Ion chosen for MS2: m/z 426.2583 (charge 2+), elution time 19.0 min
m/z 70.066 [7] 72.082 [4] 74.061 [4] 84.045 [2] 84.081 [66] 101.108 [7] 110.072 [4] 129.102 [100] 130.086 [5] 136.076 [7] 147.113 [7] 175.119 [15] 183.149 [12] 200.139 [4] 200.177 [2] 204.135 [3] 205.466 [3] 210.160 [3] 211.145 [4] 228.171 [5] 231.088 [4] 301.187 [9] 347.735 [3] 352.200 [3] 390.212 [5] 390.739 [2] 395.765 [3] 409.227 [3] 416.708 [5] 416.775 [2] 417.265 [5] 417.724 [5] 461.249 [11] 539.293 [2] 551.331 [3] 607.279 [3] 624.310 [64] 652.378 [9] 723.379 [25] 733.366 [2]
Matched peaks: [(147.113, "y1"), (204.135, "y2"), (301.187, "y3"), (539.293, "y5"), (652.378, "y6"), (390.739, "y7^2"), (200.139, "b2"), (551.331, "b5"), (129.102, "y1-18"), (130.086, "y1-17"), (70.066, "Imm-P"), (74.061, "Imm-T"), (84.081, "Imm-K-17"), (101.108, "Imm-K"), (110.072, "Imm-H")]
Best candidate: AKLTHPGK (fairly high, 90%)
Theoretical neutral mass: 850.5025 Da | Precursor error: -0.5 ppm | Cleavages seen: 6 of 7 | Order not shown by the fragments: T4-H5

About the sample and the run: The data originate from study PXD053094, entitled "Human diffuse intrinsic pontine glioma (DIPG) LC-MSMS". The sample under study is from Homo sapiens. Sample conditions: material: anti-Flag immunoprecipitate from whole-cell lysate; extract: Flag affinity pull-down, SDS-PAGE gel bands. The protein sample was treated with trypsin for digestion. Fragmentation by HCD; spectra measured on Q Exactive HF.